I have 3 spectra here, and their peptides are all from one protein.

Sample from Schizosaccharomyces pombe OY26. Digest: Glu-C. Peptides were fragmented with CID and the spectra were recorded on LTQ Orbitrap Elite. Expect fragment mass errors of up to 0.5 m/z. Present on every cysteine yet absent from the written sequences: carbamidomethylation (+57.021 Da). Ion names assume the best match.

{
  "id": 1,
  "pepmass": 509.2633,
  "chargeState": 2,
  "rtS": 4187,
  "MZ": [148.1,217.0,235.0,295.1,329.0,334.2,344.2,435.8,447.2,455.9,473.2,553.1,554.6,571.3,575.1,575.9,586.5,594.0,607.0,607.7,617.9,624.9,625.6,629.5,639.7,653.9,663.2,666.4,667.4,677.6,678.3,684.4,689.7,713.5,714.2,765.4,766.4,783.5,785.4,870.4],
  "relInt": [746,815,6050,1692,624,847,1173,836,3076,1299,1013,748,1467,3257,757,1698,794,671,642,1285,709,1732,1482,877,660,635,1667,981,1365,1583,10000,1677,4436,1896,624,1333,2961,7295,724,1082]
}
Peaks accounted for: [(783.5, "b7"), (235.0, "y2"), (571.3, "b5"), (447.2, "y4"), (766.4, "b7-NH3"), (684.4, "b6"), (667.4, "b6-NH3"), (765.4, "b7-H2O"), (870.4, "b8"), (666.4, "b6-H2O"), (334.2, "y3"), (217.0, "y2-H2O"), (553.1, "b5-H2O"), (148.1, "y1"), (785.4, "y7-H2O")]
ID: TLNNQLVSE
Est. probability: 99%

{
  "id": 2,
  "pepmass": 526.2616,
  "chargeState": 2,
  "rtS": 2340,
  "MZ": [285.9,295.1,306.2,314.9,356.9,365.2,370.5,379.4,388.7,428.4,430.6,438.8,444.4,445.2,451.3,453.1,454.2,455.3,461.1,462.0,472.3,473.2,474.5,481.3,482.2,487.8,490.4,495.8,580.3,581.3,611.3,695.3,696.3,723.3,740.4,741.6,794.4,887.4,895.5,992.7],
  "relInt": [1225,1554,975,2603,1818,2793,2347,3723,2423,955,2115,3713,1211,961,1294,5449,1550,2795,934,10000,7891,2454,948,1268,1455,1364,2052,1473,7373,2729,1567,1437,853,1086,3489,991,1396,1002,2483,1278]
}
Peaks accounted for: [(472.3, "b4"), (580.3, "y4"), (453.1, "b7 2+"), (379.4, "b6 2+"), (740.4, "b6-NH3"), (455.3, "b4-NH3"), (581.3, "y4 M+1"), (314.9, "b5 2+"), (895.5, "y7"), (473.2, "b4 M+1"), (611.3, "b5-NH3"), (295.1, "y2"), (695.3, "y5"), (794.4, "y6"), (887.4, "b7-NH3"), (696.3, "y5 M+1")]
ID: RTVDREFE
Est. probability: 99%

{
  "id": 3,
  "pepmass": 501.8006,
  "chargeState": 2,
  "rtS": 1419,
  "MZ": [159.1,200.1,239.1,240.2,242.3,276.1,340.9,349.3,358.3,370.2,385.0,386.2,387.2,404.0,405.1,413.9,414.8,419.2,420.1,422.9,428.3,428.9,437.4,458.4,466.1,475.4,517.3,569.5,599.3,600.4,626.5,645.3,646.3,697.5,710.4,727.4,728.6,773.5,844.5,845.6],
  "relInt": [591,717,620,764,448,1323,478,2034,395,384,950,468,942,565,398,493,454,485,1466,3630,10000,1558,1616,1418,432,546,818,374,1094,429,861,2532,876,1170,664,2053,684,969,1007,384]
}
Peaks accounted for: [(428.3, "b8 2+"), (422.9, "y7 2+"), (645.3, "y5"), (727.4, "b7"), (458.4, "y8 2+"), (276.1, "y2"), (599.3, "b6"), (844.5, "y7"), (773.5, "y6"), (387.2, "y3-NH3 or y6 2+"), (646.3, "y5 M+1"), (517.3, "y4"), (710.4, "b7-NH3"), (159.1, "b2"), (386.2, "y3-H2O"), (600.4, "b6 M+1"), (845.6, "y7 M+1")]
ID: SAAKKLQKE
Est. probability: 99%

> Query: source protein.
Protein hob3 (hob3, Q9UUM7).

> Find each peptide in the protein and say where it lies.
RTVDREFE (26-33), SAAKKLQKE (44-52), TLNNQLVSE (179-187).

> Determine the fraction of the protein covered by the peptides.
26 of 264 residues; coverage 10%.